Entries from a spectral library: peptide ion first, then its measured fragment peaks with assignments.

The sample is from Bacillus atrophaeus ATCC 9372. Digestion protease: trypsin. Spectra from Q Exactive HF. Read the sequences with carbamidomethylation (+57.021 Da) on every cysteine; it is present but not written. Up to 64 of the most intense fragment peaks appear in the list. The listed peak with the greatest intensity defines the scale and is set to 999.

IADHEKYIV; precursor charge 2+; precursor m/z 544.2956
    84.08|474 <imm. K-17>
    86.10|999 <imm. L/I>
    101.11|38 <imm. K>
    110.07|74 <imm. H>
    118.09|107 <y1>
    129.10|399
    130.09|101
    136.08|151 <imm. Y>
    147.11|146
    157.13|150 <a2>
    159.08|33 <int. AD-28>
    185.13|91 <b2>
    187.07|74 <int. AD>
    221.09|33
    230.15|64
    231.17|121 <y2>
    248.16|422
    253.09|35 <int. DH>
    277.15|45 <int. YI>
    300.15|38 <b3>
    322.18|40
    350.13|30
    363.18|30
    379.69|110
    382.13|38 <int. DHE>
    393.69|30
    394.71|65
    409.22|25 <a4>
    415.21|235
    420.20|63 <b7-18^2>
    429.21|137 <b7^2>
    437.21|30 <b4>
    449.20|24
    451.24|29
    452.23|37 <y7^2>
    463.24|33
    464.74|32
    471.75|475
    478.22|25
    485.75|81 <b8^2>
    487.75|57 <y8^2>
    510.25|51
    521.29|30
    521.80|29
    535.26|57
    540.25|23
    566.25|86 <b5>
    577.29|27
    609.32|34
    655.28|55
    673.30|28
    694.35|110 <b6>
    726.32|48
    744.33|38
    786.37|47
    788.39|114
    822.37|33
    829.42|45 <a7>
    839.40|298 <b7-18>
    857.41|178 <b7>
    901.43|43
    903.45|53 <y7>
    958.44|100
    970.50|33 <b8>
Certainty: almost certain

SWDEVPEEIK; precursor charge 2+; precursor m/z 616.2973
    86.10|999 <imm. L/I>
    101.07|188
    102.06|220 <imm. E>
    104.66|106
    110.07|128
    115.05|153
    120.08|253
    129.10|631 <y1-18>
    130.06|116
    130.09|285 <y1-17>
    130.71|105
    131.11|111
    132.08|190
    136.08|170
    147.11|354 <y1>
    175.12|255
    183.15|338
    187.09|454
    196.45|99
    199.18|153
    208.37|90
    211.14|155
    215.14|112
    225.55|94
    235.15|110
    246.12|928 <a2>
    260.20|148 <y2>
    266.58|114
    274.12|634 <b2>
    284.12|109
    353.10|124
    356.14|400 <int. PEE>
    389.14|137 <b3>
    389.24|120 <y3>
    399.11|291
    438.23|243
    469.23|161 <int. PEEI>
    513.80|163
    522.32|362
    522.82|486
    713.35|137
    714.37|438
    719.38|118
    825.43|130 <y7-18>
    833.49|515
    843.44|235 <y7>
    946.58|143
    947.59|165
    958.46|667 <y8>
Certainty: almost certain

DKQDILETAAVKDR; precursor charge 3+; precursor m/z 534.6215
    129.10|999
    136.07|87
    147.11|78
    157.13|211
    175.12|565 <y1>
    185.13|142
    198.12|64
    201.12|145 <int. DI-28>
    209.09|165
    213.09|65
    215.14|60 <int. LE-28>
    223.11|73
    226.08|82
    226.12|453 <b2-18>
    227.18|77 <int. IL>
    229.12|134 <int. DI>
    243.13|122 <int. LE>
    244.09|144 <int. QD>
    244.13|193 <b2>
    259.16|96 <y4^2>
    290.14|139 <y2>
    294.68|186 <y5^2>
    330.19|145 <y6^2>
    339.17|86
    354.18|94 <b3-18>
    357.17|158 <int. QDI>
    372.19|145 <b3>
    380.72|218 <y7^2>
    418.24|486 <y3>
    436.23|106 <y8-18^2>
    441.25|70
    441.75|221
    453.23|72
    477.27|165
    485.26|62
    487.21|152 <b4>
    496.28|174 <y13^3>
    501.78|216 <y9^2>
    517.31|524 <y4>
    524.80|77
    528.95|150 <p-17^3>
    582.28|87 <b5-18>
    583.27|95 <b5-17>
    588.34|888 <y5>
    600.30|240 <b5>
    615.84|222 <y11^2>
    631.39|117
    659.38|561 <y6>
    670.86|175 <y12-18^2>
    671.36|299 <y12-17^2>
    679.86|135 <y12^2>
    696.36|61 <b6-17>
    713.38|136 <b6>
    760.43|746 <y7>
    795.46|120
    842.42|111 <b7>
    871.45|118 <y8-18>
    881.48|148
    882.49|366
    889.47|490 <y8>
    925.46|86 <b8-18>
    953.52|183
    1002.56|209 <y9>
    1003.55|87
Certainty: almost certain